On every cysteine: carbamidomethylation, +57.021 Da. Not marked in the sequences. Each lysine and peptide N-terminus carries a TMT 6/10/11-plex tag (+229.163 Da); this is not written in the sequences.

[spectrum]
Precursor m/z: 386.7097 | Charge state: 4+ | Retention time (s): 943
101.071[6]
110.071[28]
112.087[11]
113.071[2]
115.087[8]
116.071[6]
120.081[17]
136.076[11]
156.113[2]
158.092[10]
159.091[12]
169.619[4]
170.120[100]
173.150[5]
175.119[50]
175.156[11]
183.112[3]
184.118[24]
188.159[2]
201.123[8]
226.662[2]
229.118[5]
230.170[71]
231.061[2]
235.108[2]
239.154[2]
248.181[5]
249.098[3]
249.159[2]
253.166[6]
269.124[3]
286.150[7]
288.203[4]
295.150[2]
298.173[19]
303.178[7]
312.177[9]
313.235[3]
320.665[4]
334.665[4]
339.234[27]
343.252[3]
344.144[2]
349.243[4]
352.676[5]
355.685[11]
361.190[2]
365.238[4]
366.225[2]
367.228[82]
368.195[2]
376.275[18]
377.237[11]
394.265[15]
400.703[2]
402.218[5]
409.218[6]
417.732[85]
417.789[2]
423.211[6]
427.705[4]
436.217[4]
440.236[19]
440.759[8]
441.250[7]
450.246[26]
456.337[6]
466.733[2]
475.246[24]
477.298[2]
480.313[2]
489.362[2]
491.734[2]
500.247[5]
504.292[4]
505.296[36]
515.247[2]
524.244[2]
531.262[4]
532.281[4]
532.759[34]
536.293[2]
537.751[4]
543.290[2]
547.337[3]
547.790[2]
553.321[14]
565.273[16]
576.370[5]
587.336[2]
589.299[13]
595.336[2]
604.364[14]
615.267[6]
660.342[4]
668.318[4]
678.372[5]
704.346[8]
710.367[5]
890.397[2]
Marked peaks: [(175.119, "y1"), (303.178, "y2"), (450.246, "y3"), (565.273, "y4"), (361.190, "y5^2"), (417.732, "y6^2"), (475.246, "y7^2"), (532.759, "y8^2"), (589.299, "y9^2"), (367.228, "b1"), (184.118, "b1^2"), (480.313, "b2"), (595.336, "b3"), (298.173, "b3^2"), (710.367, "b4"), (355.685, "b4^2"), (547.790, "b7^2"), (158.092, "y1-NH3"), (286.150, "y2-NH3"), (704.346, "y5-NH3"), (352.676, "y5-NH3^2"), (409.218, "y6-NH3^2"), (466.733, "y7-NH3^2"), (524.244, "y8-NH3^2"), (339.234, "a1"), (201.123, "internal LD-CO"), (229.118, "internal LD"), (231.061, "internal DD"), (344.144, "internal LDD"), (500.247, "internal DDLR"), (101.071, "immonium Q"), (110.071, "immonium H"), (112.087, "immonium R-NH3"), (120.081, "immonium F"), (230.170, "cleaved tag")]
Hits:
1) HLDDLRDFQR - very high
Formula: C64[13C]4H107N20[15N]O20 | Theoretical neutral mass: 1542.8106 Da | Error: -0.6 ppm | Explained intensity: 58% | Cleavages seen: 9 of 9 | Organism: Qipengyuania flava | Observed mass: 1542.810 Da | Order not shown by the fragments: none

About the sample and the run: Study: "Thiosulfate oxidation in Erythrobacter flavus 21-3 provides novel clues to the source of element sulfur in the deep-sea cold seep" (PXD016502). The sample is from Qipengyuania flava. Experimental condition: strain: 21-3; genome: CP032228; material: cells; genotype: wild type; medium: 2216E marine broth in artificial seawater. Digestion was done with trypsin. Instrument and fragmentation method: Q Exactive Plus, HCD.